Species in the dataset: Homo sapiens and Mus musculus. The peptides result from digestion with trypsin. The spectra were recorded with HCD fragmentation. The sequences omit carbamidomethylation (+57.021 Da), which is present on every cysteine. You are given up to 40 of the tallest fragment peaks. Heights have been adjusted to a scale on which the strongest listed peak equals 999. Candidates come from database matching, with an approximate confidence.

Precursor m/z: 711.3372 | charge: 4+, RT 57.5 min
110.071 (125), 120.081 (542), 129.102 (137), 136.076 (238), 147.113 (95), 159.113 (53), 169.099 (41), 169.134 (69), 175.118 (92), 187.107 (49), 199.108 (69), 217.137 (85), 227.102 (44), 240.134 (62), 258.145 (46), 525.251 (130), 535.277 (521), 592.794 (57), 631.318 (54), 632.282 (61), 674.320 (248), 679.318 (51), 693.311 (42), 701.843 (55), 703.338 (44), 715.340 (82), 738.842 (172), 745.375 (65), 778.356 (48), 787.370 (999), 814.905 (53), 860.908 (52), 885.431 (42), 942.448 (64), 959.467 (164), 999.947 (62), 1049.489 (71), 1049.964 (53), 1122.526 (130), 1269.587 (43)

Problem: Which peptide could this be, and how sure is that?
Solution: IMYSHLVDYFPEYDGPQRDAQAAR (prob. 0.99)

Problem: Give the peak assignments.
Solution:
* 787.370 = y14²⁺
* 120.081 = Imm-F
* 535.277 = y10²⁺
* 674.320 = y12²⁺
* 136.076 = Imm-Y
* 738.842 = y13²⁺
* 959.467 = b8
* 525.251 = y14³⁺
* 1122.526 = b9
* 110.071 = Imm-H
* 175.118 = y1
* 217.137 = a2
* 1049.489 = y18²⁺
* 199.108 = PE-CO internal
* 745.375 = b6
* 942.448 = y16²⁺
* 999.947 = y17²⁺
* 632.282 = b5
* 592.794 = y11²⁺
* 631.318 = y6
* 860.908 = y15²⁺
* 778.356 = y14-H2O²⁺
* 227.102 = PE internal
* 1269.587 = b10